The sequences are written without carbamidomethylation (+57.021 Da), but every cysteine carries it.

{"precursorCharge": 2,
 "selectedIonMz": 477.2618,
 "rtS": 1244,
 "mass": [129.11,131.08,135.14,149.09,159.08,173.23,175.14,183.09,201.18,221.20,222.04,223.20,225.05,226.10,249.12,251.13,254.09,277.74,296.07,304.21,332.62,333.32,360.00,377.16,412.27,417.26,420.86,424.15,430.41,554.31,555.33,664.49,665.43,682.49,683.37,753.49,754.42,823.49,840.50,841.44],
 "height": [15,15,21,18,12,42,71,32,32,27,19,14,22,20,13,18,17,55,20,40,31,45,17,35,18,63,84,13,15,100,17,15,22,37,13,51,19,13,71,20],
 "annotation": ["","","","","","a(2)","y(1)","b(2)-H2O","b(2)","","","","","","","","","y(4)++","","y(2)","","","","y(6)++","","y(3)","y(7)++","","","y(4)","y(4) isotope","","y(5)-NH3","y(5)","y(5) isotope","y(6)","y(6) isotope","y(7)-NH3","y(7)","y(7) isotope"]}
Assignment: LSAQHIER, 99%
PTMs: none | Formula: C40H68N14O13 | Theoretical neutral mass: 952.5090 Da | Precursor error: +0.0 ppm | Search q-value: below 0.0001 | Protein match: Ferredoxin-dependent glutamate synthase (MSMEG_5594, A0R3U1) | Precursor neutral mass: 952.509 Da | Order not shown by the fragments: none

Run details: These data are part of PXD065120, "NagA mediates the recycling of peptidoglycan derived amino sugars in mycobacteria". The sample was obtained from Mycolicibacterium smegmatis. Conditions of this sample: material: whole cells; medium: Middlebrook 7H9; time: mid-exponential phase (OD600 0.8); genotype: wild type. Proteins were digested with trypsin. MS/MS acquired on Orbitrap Fusion. Fragment m/z values are accurate only to about 0.5.